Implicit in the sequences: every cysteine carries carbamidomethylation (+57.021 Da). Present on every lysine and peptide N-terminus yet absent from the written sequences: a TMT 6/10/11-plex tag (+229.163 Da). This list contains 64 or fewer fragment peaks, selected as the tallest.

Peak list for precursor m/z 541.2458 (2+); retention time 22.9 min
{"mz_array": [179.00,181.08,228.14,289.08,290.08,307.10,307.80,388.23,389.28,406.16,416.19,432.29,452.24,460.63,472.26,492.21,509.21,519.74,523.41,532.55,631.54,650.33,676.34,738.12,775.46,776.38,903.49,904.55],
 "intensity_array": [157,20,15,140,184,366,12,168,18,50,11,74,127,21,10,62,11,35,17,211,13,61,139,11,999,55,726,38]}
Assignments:
179.00: y1
307.10: y2
406.16: y3
650.33: y5
432.29: b2
676.34: b4
775.46: b5
903.49: b6
289.08: y2-18
290.08: y2-17
388.23: y3-18
532.55: precursor-18^2+
389.28: y3-18 iso1
776.38: b5 iso1
904.55: b6 iso1
Putative peptide: SDPM[+15.9949]VQC
Confidence in the match: probable, 95%
PTMs: oxidation on M4 | Monoisotopic mass: 1080.4783 Da | Mass error: -1.1 ppm | Bond coverage: 4 of 6 | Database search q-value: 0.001 | Protein match: Elongation factor 2 (EEF2, P13639) | Protein's organism: Homo sapiens | Neutral mass: 1080.477 Da

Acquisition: Sample source (organism): Homo sapiens. The sample: fraction: 5. The peptides result from digestion with trypsin. Which instrument and fragmentation? Orbitrap Fusion Lumos and CID. Fragment tolerance: 0.5 m/z.